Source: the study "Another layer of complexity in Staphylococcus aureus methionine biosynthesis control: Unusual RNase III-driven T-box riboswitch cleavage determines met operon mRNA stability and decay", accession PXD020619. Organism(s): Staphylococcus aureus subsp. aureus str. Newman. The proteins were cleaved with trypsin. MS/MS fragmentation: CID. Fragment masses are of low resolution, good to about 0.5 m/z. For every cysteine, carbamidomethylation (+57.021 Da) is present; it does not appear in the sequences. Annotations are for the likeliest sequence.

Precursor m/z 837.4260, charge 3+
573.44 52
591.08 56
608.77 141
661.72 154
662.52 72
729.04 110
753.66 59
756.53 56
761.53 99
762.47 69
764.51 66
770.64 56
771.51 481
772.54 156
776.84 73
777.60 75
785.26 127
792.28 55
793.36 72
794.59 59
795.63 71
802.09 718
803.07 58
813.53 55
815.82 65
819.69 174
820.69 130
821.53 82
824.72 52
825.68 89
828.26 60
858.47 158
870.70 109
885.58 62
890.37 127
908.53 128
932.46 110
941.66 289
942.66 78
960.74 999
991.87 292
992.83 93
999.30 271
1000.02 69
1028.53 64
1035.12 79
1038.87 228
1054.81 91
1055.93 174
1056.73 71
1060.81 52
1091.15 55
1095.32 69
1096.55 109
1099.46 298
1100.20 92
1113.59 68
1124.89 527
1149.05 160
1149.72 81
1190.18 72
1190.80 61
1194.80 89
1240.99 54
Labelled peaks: y7 at 771.51, y9 +VA at 941.66, y10 +I at 1054.81, y15++ at 802.09, y16++ +I at 858.47, y17++ +F at 932.46, y18++ +G at 960.74, y20++ +GV at 1038.87, y21++ +D at 1096.55, y22++ +G at 1124.89, y23++ +M at 1190.18, b9 at 908.53, b14++ at 729.04, b17++ +IVA at 870.70, y7 M+1 at 772.54, y9 M+1 at 942.66
Putative IDs:
  MMGDGVGFIPEK(+8)GEIVAPFDGTVK(+8) | 0.99
Mods: a heavy SILAC label on K12 and a heavy SILAC label on K24; Mass error: -0.2 ppm; Explained intensity: 49%; Bonds covered: 11 of 23; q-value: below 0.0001; Taxon: Staphylococcus aureus